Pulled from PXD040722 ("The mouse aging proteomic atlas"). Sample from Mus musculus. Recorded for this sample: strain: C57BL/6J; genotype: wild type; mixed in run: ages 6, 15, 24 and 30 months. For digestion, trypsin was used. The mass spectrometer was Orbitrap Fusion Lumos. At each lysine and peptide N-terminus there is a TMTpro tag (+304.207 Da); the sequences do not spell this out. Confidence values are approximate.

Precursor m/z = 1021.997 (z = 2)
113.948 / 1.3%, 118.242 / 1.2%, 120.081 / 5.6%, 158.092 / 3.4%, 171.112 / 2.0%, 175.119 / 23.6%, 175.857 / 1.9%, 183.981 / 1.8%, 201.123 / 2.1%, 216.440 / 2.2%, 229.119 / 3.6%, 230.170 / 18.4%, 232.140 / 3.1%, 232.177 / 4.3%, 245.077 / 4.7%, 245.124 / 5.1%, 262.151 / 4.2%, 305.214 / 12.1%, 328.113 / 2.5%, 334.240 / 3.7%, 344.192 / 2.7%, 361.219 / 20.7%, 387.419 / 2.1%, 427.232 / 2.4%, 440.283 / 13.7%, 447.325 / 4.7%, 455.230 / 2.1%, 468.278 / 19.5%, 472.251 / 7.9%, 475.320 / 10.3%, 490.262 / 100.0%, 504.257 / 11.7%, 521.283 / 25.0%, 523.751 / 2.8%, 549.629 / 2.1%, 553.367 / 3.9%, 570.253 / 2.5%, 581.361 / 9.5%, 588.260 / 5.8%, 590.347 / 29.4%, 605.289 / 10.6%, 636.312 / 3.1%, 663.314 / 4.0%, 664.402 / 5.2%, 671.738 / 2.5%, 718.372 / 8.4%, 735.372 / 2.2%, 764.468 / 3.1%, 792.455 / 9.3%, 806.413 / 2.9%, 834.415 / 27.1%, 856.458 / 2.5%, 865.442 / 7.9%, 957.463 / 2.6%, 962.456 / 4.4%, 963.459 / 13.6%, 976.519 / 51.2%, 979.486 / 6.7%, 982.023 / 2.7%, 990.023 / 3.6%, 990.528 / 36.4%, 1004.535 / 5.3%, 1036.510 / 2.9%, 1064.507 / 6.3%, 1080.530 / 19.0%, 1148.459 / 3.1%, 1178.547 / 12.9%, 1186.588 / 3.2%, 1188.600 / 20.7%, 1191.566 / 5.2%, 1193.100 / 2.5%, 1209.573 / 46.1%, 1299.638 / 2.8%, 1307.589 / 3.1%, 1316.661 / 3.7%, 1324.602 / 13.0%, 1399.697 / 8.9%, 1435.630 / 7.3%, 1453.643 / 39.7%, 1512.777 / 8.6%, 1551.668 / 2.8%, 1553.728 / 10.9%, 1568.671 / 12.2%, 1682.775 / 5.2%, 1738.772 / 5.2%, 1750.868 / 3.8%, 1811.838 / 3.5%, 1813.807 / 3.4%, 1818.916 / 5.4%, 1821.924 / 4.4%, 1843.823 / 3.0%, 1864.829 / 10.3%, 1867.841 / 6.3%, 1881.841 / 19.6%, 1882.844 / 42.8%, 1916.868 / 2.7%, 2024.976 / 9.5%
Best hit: GLDEDETNFLDEVSR, probability 0.99
Modified residues: only the fixed ones
Theoretical neutral mass: 2041.9765 Da
Bonds covered: 13 of 14
Protein's organism: Mus musculus
Observed mass: 2041.979 Da
Order not fixed by the main ion series: G1-L2
Labelled peaks: F immonium (120.081), y1-NH3 (158.092), y1 (175.119), LD-CO internal (201.123), LD internal (229.119), DE internal (245.077), y2-NH3 (245.124), y2 (262.151), tag ion (305.214), a1 (334.240), y3-NH3 (344.192), y3 (361.219), a2 (447.325), y4-H2O (472.251), b2 (475.320), y4 (490.262), y5-NH3 (588.260), b3 (590.347), y5 (605.289), y6 (718.372), b5 (834.415), y7 (865.442), y8-NH3 (962.456), b6 (963.459), y8 (979.486), a7 (1036.510), b7 (1064.507), y9 (1080.530), b8 (1178.547), y10-H2O (1191.566), y10 (1209.573), y11 (1324.602), y12-H2O (1435.630), y12 (1453.643), b11 (1553.728), y13 (1568.671), b12 (1682.775)